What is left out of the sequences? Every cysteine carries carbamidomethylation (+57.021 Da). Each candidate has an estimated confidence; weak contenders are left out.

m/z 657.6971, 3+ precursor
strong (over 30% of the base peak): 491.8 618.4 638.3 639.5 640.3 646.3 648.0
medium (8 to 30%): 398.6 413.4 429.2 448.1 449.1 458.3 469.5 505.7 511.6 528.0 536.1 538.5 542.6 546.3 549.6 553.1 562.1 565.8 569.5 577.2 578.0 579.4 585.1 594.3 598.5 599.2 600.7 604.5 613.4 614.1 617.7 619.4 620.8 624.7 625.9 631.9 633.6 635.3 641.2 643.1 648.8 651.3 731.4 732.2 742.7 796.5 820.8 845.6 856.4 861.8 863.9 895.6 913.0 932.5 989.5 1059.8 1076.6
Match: KVDVVIAAVSGSNIDDQLK
Reliability: 99%
Other possibilities: none
Modifications: none | Elemental formula: C85H147N23O30 | Theoretical neutral mass: 1970.0684 Da | Intensity explained: 20% | Bonds covered: 8 of 18 | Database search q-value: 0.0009 | From protein: NmrA-like domain-containing protein (KP509_07G010700, A0A8T2UIE2) | Species: Ceratopteris richardii | Residues whose order the peaks leave open: K1-A8, D15-Q17, L18-K19
Identified fragments:
* 618.4 = y5
* 731.4 = y6
* 845.6 = y7
* 932.5 = y8
* 989.5 = y9
* 1076.6 = y10
* 796.5 = b8
* 895.6 = b9
* 491.8 = b10²⁺
* 620.8 = b13²⁺
* 856.4 = b17²⁺
* 913.0 = b18²⁺ or y18-H2O²⁺
* 619.4 = y5+i

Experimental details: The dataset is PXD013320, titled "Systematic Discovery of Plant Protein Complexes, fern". The sample analysed here came from Ceratopteris richardii. The sample: run type: fraction series; material: frond extract; extract: native extract, size exclusion chromatography. The digestion used trypsin. MS used: Orbitrap Fusion. Fragment tolerance: 0.5 m/z.